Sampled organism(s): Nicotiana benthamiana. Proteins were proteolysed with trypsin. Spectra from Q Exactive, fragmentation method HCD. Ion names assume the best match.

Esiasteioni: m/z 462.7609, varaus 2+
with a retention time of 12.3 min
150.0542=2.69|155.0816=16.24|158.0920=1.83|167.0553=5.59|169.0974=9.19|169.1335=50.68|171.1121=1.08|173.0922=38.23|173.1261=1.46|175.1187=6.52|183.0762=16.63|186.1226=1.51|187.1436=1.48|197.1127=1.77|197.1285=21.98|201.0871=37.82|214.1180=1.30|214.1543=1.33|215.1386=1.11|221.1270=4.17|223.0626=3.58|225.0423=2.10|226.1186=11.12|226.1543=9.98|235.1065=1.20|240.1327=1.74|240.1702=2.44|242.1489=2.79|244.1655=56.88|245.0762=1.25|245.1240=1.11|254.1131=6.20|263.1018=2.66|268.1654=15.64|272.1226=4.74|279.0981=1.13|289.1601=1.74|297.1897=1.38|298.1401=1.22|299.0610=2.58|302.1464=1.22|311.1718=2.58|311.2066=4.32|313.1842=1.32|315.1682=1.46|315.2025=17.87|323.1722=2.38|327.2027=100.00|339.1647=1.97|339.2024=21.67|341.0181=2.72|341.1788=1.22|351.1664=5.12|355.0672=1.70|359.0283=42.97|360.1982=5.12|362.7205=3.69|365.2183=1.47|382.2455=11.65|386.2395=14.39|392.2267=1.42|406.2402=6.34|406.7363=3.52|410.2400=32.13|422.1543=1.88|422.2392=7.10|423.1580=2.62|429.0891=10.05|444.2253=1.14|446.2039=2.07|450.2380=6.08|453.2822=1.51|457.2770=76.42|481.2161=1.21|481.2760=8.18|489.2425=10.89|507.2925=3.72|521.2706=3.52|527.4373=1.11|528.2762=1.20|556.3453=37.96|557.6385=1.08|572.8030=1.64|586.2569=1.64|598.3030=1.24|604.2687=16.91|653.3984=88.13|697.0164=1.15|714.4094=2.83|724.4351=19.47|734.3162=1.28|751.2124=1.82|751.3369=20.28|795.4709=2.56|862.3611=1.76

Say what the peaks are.
internal AP (169.0974) | internal PV-CO (169.1335) | internal VA (171.1121) | a2 (173.0922) | b2-H2O (183.0762) | internal PV (197.1285) | b2 (201.0871) | internal AAA (214.1180) | y2-H2O (226.1543) | internal AAP (240.1327) | internal VAA (242.1489) | y2 (244.1655) | b3-H2O (254.1131) | internal APV (268.1654) | b3 (272.1226) | y3-H2O (297.1897) | internal AAAP (311.1718) | internal VAAA (313.1842) | y3 (315.2025) | y7^2 (327.2027) | internal AAPV (339.2024) | b4-H2O (351.1664) | y8^2 (362.7205) | y4 (386.2395) | internal PVAAA (410.2400) | b5-H2O (450.2380) | y5 (457.2770) | internal PVAAAP (507.2925) | b6-H2O (521.2706) | y6 (556.3453) | y7 (653.3984) | y8 (724.4351) | y9 (795.4709)

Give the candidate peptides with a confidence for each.
EAAPVAAAPK
Reliability: 0.99

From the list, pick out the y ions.
y2, y3, y4, y5, y6, y7, y8 and y9.

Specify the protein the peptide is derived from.
Plasminogen activator inhibitor 1 RNA-binding protein-like (LOC104217876, A0A1U7VJK4, Nicotiana sylvestris), residues 25 to 34.